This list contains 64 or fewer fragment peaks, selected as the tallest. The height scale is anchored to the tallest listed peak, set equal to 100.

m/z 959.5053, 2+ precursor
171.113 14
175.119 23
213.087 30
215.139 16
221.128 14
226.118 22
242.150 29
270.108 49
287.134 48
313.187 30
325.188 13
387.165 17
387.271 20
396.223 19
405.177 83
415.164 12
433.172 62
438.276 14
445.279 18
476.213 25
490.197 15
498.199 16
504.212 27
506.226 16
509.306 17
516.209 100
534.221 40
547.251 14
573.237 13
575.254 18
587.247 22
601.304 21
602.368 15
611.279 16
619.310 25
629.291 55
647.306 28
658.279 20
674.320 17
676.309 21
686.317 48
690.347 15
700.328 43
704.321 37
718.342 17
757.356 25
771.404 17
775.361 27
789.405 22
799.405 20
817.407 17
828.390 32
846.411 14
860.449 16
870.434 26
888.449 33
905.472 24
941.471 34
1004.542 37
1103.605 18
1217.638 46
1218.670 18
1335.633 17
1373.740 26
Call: TFAGPAGVNVVTSDISVAGR
Certainty: probable
Modifications: none; Theoretical neutral mass: 1916.9956 Da; Mass error: +0.2 ppm; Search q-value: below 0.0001; Protein match: Isocitrate dehydrogenase [NADP] (icdA, Q1LGX5); Species: Cupriavidus metallidurans; Precursor neutral mass: 1916.996 Da
Ion assignments: [(175.119, "y1"), (221.128, "a2"), (602.368, "y6"), (771.404, "y16++"), (888.449, "y9-NH3"), (905.472, "y9"), (1004.542, "y10"), (1103.605, "y11"), (1217.638, "y12"), (1373.740, "y14")]

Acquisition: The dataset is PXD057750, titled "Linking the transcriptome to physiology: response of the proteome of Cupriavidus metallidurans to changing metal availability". The biological source of the sample is Cupriavidus metallidurans CH34. Protein digestion was performed with trypsin. Instrument used: Orbitrap Exploris 480. Fragmentation used: HCD.